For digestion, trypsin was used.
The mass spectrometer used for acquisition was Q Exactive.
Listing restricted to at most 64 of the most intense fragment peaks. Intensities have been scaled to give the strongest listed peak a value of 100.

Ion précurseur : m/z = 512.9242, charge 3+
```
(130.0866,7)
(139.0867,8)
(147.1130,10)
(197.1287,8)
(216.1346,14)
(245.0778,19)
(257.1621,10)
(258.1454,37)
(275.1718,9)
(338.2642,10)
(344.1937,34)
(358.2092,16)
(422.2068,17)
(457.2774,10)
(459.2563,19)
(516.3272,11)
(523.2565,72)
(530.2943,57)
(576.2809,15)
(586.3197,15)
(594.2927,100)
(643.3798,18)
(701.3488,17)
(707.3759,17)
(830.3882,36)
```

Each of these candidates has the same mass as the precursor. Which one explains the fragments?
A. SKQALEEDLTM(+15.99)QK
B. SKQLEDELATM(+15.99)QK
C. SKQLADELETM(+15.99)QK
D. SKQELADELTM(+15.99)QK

B: SKQLEDELATM(+15.99)QK. b and y ions with a match: 6 for A, 12 for B, 7 for C and 7 for D.

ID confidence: 99%
Peak annotations: y_1-NH3 130.0866; y_1 147.1130; b_2 216.1346; int ED 245.0778; y_2-H2O 257.1621; y_2-NH3 258.1454; y_2 275.1718; b_3 344.1937; y_3-CH4SO 358.2092; y_3 422.2068; b_4 457.2774; y_4-CH4SO 459.2563; y_4 523.2565; y_5-CH4SO 530.2943; y_5-H2O 576.2809; b_5 586.3197; y_5 594.2927; y_6-CH4SO 643.3798; b_6 701.3488; y_6 707.3759; b_7 830.3882